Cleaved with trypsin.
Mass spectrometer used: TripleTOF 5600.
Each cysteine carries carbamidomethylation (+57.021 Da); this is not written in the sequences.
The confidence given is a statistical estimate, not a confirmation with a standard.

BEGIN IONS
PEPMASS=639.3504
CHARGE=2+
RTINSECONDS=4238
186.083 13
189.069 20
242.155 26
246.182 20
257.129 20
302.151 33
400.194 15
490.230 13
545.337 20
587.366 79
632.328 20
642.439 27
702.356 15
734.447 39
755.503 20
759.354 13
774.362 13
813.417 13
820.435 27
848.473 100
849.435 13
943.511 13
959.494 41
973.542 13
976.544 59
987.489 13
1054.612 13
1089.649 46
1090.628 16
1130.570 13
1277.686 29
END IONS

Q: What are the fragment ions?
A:
189.069 → b2+
246.182 → y2+
302.151 → b3+
490.230 → NFLD internal
587.366 → y5+
734.447 → y6+
848.473 → y7+
976.544 → y8+
1089.649 → y9+
1277.686 → parent+

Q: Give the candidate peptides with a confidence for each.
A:
#1 GMLQNFLDLVK | very strong

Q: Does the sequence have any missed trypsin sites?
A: Zero.

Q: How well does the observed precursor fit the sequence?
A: The m/z calculates to 639.3497, so the error is +1.0 ppm.

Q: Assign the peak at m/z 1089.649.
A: m/z 1089.649 represents y9+, namely the last 9 residues (LQNFLDLVK), charge 1+.